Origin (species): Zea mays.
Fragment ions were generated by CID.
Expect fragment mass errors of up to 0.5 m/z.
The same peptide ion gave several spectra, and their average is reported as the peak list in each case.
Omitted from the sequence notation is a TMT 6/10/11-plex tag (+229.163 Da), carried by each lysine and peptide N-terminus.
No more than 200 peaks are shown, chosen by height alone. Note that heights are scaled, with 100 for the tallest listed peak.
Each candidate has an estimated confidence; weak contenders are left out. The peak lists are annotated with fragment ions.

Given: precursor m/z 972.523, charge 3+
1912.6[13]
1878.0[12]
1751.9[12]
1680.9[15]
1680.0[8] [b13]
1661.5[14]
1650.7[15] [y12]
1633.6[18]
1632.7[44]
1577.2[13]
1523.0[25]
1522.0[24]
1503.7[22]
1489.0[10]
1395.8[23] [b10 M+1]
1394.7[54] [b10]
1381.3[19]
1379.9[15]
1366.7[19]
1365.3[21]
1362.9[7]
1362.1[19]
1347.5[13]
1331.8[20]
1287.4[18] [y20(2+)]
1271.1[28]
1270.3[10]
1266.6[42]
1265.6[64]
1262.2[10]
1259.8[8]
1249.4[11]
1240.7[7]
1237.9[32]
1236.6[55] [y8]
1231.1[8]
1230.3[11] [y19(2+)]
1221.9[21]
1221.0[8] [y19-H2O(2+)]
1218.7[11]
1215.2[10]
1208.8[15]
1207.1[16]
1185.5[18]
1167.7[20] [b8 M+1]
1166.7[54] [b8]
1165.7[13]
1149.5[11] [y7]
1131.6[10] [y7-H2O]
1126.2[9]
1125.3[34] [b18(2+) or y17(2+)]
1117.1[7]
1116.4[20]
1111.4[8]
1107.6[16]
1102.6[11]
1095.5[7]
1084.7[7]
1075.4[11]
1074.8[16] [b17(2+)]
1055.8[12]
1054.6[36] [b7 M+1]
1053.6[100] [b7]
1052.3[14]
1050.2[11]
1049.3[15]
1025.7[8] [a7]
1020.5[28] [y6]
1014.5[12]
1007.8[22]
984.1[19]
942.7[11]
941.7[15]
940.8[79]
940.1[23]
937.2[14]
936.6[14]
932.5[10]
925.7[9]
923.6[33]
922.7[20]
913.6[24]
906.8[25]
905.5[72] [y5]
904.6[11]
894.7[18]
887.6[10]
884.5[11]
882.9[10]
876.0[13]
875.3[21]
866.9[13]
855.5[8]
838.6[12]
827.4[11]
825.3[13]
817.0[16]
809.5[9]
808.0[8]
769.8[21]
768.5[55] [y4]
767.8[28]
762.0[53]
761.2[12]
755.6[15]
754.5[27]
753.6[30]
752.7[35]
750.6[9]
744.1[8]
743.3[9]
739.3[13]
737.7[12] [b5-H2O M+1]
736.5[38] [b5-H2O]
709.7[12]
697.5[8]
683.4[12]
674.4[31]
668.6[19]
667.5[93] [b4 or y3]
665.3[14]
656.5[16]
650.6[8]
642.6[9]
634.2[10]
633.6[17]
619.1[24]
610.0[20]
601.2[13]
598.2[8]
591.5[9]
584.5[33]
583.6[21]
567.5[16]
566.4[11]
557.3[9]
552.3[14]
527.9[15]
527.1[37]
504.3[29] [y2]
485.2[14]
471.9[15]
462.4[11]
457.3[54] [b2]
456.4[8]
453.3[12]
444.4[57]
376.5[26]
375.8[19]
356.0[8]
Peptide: LNPLSWLLVEGVESEDHTYQK (very high)
PTMs: only the fixed ones | Explained intensity: 29% | Residues the ladder does not order: P3-L7, G11-E13, T18-Y19, Q20-K21